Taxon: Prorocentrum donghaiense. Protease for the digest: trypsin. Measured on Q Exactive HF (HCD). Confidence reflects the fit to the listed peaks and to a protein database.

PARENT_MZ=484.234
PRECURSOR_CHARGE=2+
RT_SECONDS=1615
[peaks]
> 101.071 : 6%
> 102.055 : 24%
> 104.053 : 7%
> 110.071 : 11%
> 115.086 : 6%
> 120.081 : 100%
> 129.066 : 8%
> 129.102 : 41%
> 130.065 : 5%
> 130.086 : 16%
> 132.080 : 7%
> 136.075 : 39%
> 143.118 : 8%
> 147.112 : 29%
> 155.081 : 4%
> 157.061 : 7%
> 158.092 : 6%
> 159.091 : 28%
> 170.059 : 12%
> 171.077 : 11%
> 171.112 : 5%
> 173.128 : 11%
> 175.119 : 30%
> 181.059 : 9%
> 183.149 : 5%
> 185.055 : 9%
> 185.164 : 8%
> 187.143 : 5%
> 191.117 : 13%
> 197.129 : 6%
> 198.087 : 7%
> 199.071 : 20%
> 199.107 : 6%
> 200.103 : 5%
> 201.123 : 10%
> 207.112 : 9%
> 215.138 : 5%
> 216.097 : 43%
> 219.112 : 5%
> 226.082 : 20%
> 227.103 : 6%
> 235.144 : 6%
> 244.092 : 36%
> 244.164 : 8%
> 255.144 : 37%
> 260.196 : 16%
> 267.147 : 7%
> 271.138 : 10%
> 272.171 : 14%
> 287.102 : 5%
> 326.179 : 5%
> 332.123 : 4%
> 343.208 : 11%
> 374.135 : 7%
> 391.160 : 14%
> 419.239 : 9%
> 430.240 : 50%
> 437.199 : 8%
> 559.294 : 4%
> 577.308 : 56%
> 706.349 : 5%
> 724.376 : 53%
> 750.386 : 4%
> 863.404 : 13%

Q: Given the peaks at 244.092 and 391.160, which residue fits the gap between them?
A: The gap equals 147.068 and corresponds to phenylalanine (F), which has a residue mass of 147.068.

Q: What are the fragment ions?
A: 175.119 [y1 +R] | 272.171 [y2 +P] | 343.208 [y3 +A] | 430.240 [y4 +S] | 577.308 [y5 +F] | 724.376 [y6 +F] | 244.092 [b2 +NE] | 391.160 [b3 +F] | 158.092 [y1-NH3] | 255.144 [y2-NH3] | 326.179 [y3-NH3] | 207.112 [y4-NH3^2] | 559.294 [y5-H2O] | 226.082 [b2-H2O] | 374.135 [b3-NH3] | 216.097 [a2] | 102.055 [imm(E)] | 120.081 [imm(F)]

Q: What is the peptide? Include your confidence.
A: NEFFSAPR
ID confidence: very strong
Alternative assignments: -

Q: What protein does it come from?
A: aspartyl aminopeptidase (PCOR1329_LOCUS51664, A0ABN9UTY7, Prorocentrum cordatum), residues 216 to 223.

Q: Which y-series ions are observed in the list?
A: y1, y2, y3, y4, y5 and y6.

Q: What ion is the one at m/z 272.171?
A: The signal at m/z 272.171 corresponds to y2, namely the last 2 residues (PR), charge 1+.